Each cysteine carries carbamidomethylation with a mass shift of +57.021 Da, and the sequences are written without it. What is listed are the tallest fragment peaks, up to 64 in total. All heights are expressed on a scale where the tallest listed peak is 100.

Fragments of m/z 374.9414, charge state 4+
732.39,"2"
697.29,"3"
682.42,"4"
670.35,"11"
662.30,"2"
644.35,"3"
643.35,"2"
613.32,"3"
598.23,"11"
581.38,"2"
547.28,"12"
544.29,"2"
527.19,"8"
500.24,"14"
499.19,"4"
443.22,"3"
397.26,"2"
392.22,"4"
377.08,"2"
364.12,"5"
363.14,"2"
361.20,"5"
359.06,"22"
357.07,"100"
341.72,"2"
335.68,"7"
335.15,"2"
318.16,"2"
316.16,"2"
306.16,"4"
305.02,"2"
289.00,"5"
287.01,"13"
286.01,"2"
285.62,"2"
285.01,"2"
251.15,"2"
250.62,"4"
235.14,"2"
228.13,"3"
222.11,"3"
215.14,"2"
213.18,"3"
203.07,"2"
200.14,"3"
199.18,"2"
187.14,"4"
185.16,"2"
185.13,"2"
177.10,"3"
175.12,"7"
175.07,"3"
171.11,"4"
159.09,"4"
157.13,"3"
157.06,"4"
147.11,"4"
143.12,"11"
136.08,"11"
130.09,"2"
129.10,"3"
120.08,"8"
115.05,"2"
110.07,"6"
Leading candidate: QDHYAVLGLGHMR
Chance of being right: 0.99
Mods: none
Formula: C65H101N21O18S
Matched intensity: 29%
Cleavages seen: 7 of 12
Taxon: Phaffia rhodozyma
Measured neutral mass: 1495.736 Da
Residues the ladder does not order: Q1-V6
Labelled peaks:
110.07: immonium H
136.08: immonium Y
175.12: y1
222.11: y3²⁺
228.13: internal GLG
250.62: y4²⁺
306.16: y2
335.68: y6²⁺
363.14: b3-H2O
364.12: b3-NH3
392.22: y7²⁺
443.22: y3
500.24: y4
527.19: b4-NH3
598.23: b5-NH3
613.32: y5
670.35: y6
697.29: b6-NH3

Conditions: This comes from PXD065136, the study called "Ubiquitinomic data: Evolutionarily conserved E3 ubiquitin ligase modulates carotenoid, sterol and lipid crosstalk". The sample originates from Phaffia rhodozyma. Sample details: strain: CBS 6938; genotype: wild type; material: cells; time: 12 h culture; extract: K-ε-GG ubiquitin remnant peptide enrichment. Cleaved with trypsin. MS/MS on Q Exactive HF-X, fragmentation by HCD.